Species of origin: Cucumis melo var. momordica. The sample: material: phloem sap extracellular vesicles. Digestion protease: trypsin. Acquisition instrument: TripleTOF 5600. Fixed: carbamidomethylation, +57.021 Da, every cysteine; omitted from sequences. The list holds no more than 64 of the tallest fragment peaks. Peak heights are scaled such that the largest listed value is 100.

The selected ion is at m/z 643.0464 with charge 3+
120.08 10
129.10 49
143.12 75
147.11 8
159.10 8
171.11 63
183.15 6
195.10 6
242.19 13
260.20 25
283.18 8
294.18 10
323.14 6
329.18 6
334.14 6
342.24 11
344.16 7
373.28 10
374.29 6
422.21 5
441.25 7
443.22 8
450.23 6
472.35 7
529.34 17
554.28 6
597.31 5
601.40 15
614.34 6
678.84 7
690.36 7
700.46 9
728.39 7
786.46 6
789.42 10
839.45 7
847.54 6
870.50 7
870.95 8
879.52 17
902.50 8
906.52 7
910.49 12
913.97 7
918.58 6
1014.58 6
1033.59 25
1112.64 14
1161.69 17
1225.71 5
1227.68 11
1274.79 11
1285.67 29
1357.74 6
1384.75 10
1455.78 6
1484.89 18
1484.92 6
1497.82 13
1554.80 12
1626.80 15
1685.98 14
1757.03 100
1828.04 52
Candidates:
* VAASNPLIKDAFVEVLKL (very high)
PTMs: none; Molecular formula: C90H151N21O25; Intensity explained: 55%; Cleavages seen: 15 of 17; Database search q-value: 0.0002; Protein: Inositol-1-monophosphatase (E5676_scaffold455G001020, A0A5D3E6G2); Organism: Cucumis melo
What each peak is: 143.12 -> a2, 171.11 -> b2, 242.19 -> y2-H2O, 260.20 -> y2, 329.18 -> b4, 373.28 -> y3, 443.22 -> b5, 472.35 -> y4, 601.40 -> y5, 614.34 -> b12^2+, 700.46 -> y6, 728.39 -> b14^2+, 847.54 -> y7, 870.50 -> y16-NH3^2+, 918.58 -> y8, 1033.59 -> y9, 1161.69 -> y10, 1227.68 -> b12, 1274.79 -> y11, 1455.78 -> b14, 1484.92 -> y13, 1685.98 -> y15, 1757.03 -> y16, 1828.04 -> y17